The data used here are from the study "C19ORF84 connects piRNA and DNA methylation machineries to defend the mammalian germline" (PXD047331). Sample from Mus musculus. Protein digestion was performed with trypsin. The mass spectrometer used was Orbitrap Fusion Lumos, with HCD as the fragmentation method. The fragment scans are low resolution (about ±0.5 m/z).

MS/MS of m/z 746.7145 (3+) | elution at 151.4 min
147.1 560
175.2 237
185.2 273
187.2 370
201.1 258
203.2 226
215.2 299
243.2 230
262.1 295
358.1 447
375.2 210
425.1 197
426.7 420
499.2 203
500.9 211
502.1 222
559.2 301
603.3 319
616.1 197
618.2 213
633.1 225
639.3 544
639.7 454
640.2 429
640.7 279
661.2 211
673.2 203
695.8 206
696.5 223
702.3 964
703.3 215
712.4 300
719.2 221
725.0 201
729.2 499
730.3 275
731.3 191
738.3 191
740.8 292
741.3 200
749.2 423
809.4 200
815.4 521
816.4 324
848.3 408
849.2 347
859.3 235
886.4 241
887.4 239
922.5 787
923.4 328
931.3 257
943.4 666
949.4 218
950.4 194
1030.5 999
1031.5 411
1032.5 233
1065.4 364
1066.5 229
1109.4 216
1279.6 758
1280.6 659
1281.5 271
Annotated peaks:
175.2  y1 +R
262.1  y2 +S
603.3  y5 +DLI
702.3  y6 +V
815.4  y7 +I
886.4  y8 +A
943.4  y9 +G
1030.5  y10 +S
695.8  y13^2 +TC[Carbamidomethyl]V
499.2  b4
749.2  b6 +SY
848.3  b7 +V
425.1  b7^2
949.4  b8 +T
1109.4  b9 +C[Carbamidomethyl]
712.4  b13^2
358.1  y3-NH3
931.3  b8-H2O
639.3  b11-H2O^2
809.4  b15-H2O^2
375.2  y3 or b6^2
740.8  precursor-H2O^3
703.3  y6 M+1
816.4  y7 M+1
1031.5  y10 M+1
Assignment: VHFDSYVTC[Carbamidomethyl]VSGAIVDLISR - secure
Elemental formula: C99H156N26O31S; Share of listed intensity explained: 43%; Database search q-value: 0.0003; Protein: F-box only protein 33 (Fbxo33, Q8VE08); Organism: Mus musculus; Order not shown by the fragments: V1-D4, S5-Y6, D16-I18